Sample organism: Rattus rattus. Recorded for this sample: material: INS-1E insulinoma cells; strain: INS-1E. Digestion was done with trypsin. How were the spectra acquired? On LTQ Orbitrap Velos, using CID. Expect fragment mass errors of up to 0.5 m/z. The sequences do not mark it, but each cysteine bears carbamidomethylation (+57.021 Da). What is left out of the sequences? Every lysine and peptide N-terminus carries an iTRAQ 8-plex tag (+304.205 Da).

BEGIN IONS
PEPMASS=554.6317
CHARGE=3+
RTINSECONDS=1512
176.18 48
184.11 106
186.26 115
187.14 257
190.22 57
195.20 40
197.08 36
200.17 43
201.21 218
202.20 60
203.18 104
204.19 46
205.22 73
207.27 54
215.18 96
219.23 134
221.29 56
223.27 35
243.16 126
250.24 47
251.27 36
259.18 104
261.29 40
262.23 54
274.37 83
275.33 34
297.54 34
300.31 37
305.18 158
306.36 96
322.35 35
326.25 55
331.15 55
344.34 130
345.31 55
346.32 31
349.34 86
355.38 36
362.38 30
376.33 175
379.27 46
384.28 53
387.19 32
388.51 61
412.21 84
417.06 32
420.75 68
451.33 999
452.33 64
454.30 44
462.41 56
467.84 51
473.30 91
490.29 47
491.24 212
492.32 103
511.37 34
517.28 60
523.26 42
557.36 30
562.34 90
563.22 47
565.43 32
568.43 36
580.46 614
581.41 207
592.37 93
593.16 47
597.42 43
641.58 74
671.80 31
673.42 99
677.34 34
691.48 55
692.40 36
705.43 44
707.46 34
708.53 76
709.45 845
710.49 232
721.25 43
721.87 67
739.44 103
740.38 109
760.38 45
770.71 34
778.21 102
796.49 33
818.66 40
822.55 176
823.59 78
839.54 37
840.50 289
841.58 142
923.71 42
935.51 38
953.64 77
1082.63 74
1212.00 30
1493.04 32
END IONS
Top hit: ADTM[Oxidation]TLEEK
Confidence: 0.99
Chemical formula: C56[13C]14H120N16[15N]2O25S; Calculated mass: 1660.8803 Da; Error: -4.2 ppm; Matched intensity: 50%; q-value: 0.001; Order taken from the database: none
Ion assignments: {"376.33": "b_1", "420.75": "b_5^2", "451.33": "y_1", "452.33": "y_1 iso1", "462.41": "y_5^2", "473.30": "b_2-18", "491.24": "b_2", "562.34": "y_2-18", "580.46": "y_2", "581.41": "y_2 iso1", "592.37": "b_3", "691.48": "y_3-18", "709.45": "y_3", "710.49": "y_3 iso1", "739.44": "b_4", "822.55": "y_4", "823.59": "y_4 iso1", "840.50": "b_5", "841.58": "b_5 iso1", "923.71": "y_5", "935.51": "b_6-18", "953.64": "b_6", "1082.63": "b_7"}